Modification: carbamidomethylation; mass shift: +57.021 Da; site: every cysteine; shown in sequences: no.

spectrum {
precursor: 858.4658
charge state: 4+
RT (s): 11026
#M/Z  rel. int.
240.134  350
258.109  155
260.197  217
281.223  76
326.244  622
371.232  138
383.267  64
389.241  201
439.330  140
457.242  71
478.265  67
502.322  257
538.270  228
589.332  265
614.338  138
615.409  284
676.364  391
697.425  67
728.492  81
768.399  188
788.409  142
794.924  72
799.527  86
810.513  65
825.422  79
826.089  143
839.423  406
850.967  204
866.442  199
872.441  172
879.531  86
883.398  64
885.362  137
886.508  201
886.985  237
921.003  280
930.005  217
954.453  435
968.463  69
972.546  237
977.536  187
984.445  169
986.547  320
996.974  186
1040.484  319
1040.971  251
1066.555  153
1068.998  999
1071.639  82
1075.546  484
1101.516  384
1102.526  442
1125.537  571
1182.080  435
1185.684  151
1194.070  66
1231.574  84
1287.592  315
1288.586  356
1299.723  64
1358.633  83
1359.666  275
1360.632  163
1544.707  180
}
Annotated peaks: 260.197 (y2); 389.241 (y3); 502.322 (y4); 615.409 (y5); 728.492 (y6); 799.527 (y7); 1071.639 (y11); 1185.684 (y13); 1299.723 (y14); 972.546 (b9); 850.967 (b16^2+); 930.005 (b18^2+); 986.547 (b19^2+); 1066.555 (b20^2+); 768.399 (b22^3+); 825.422 (b25^3+); 371.232 (y3-H2O); 921.003 (b18-H2O^2+); 977.536 (b19-H2O^2+)
Interpretation: IVVHMAHALKPGEFGLASICNGGGGASALLIEKL (0.90)
Modifications: only the fixed ones; Calculated monoisotopic mass: 3429.8265 Da; Explained intensity: 24%; Backbone bonds with an ion: 15 of 33; Observed mass: 3429.834 Da

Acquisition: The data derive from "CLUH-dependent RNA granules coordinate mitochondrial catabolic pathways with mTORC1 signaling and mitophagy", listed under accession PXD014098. The sample was obtained from Mus musculus. Sample details: material: primary hepatocytes; genotype: liver-specific Cluh knockout. The digestion used trypsin. Peptides were fragmented with HCD and the spectra were recorded on Q Exactive.